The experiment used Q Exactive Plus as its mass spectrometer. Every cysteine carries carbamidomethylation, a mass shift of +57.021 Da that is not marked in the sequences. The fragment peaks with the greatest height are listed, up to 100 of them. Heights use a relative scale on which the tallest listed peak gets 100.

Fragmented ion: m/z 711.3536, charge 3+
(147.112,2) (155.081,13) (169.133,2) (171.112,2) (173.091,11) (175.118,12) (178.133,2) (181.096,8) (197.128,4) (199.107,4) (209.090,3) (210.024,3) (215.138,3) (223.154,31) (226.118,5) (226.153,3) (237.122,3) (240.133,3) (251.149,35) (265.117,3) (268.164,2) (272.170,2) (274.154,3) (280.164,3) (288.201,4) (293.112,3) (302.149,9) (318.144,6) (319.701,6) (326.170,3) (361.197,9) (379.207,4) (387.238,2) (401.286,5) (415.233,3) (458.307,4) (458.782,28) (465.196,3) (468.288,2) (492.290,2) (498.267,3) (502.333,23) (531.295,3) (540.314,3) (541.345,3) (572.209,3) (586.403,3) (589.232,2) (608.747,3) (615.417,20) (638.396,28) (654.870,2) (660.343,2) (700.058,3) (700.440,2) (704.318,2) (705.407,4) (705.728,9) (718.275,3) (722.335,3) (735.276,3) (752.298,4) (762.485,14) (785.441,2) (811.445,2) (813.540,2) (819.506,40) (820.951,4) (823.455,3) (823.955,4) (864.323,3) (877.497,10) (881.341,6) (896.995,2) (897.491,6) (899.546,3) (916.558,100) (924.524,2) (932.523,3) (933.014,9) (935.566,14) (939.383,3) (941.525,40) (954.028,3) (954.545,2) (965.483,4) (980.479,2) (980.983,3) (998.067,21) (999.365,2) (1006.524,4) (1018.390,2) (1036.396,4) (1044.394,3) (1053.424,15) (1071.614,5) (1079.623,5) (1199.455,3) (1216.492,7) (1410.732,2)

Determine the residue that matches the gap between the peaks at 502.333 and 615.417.
It works out to 113.084, which fits leucine or isoleucine (L/I) (residue mass 113.084).

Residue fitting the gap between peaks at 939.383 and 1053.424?
The residue matching the gap of 114.041 is asparagine (N), residue mass 114.043.

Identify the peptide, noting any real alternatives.
ATYEKECGNYPGFLTILR [high]

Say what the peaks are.
155.08 (b2-18), 173.09 (b2), 175.12 (y1), 197.13 (int. LT-18), 215.14 (int. LT), 237.12 (int. TY-28), 265.12 (int. TY), 288.20 (y2), 293.11 (int. YE), 302.15 (int. PGF), 318.14 (b3-18), 401.29 (y3), 415.23 (int. PGFL), 458.78 (y8(2+)), 465.20 (b4), 502.33 (y4), 540.31 (y9(2+)), 608.75 (b10(2+)), 615.42 (y5), 704.32 (b6-18), 722.34 (b6), 762.49 (y6), 819.51 (y7), 916.56 (y8), 939.38 (b8), 980.48 (y16(2+)), 980.98 (y16(2+) isotope), 1036.40 (b9-17), 1053.42 (b9), 1079.62 (y9), 1199.46 (b10-17), 1216.49 (b10)

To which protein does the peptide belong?
THO complex subunit 2 (Thoc2, B1AZI6), residues 1058 to 1075.

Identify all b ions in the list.
b2, b4, b6, b8, b9 and b10.

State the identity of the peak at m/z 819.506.
At m/z 819.506: y7, corresponding to the last 7 residues (GFLTILR), charge 1+.